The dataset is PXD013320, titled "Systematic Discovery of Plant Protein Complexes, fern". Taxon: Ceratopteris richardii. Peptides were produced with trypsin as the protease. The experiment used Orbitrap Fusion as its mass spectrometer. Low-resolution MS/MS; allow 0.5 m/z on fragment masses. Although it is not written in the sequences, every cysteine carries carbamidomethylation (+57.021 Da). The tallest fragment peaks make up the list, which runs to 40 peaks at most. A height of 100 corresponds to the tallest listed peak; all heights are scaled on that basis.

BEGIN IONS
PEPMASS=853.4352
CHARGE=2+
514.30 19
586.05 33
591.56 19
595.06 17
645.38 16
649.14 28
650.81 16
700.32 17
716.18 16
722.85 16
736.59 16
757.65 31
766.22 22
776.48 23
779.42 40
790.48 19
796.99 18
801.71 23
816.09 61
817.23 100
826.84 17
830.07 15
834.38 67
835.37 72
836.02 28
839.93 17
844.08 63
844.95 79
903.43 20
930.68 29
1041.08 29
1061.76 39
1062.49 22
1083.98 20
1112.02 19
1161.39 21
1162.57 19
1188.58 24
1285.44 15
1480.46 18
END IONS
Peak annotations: y5 at 645.38; y8 +TLA at 930.68; y10 +EE at 1188.58; y10^2 at 595.06; b6 at 776.48; b9 +TLA at 1061.76; y4-18 at 514.30; y10-18^2 at 586.05; parent-18^2 at 844.08
Shortlist:
* KPEYEETLALEQQK, fairly confident
Modified residues: none | Formula: C75H120N18O27 | Monoisotopic mass: 1704.8570 Da | Precursor error: -0.7 ppm | Bonds covered: 3 of 13 | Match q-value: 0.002 | Protein: Uncharacterized protein (KP509_34G055000, A0A8T2QK62) | Taxon: Ceratopteris richardii | Order not fixed by the main ion series: K1-Y4, T7-A9, L10-K14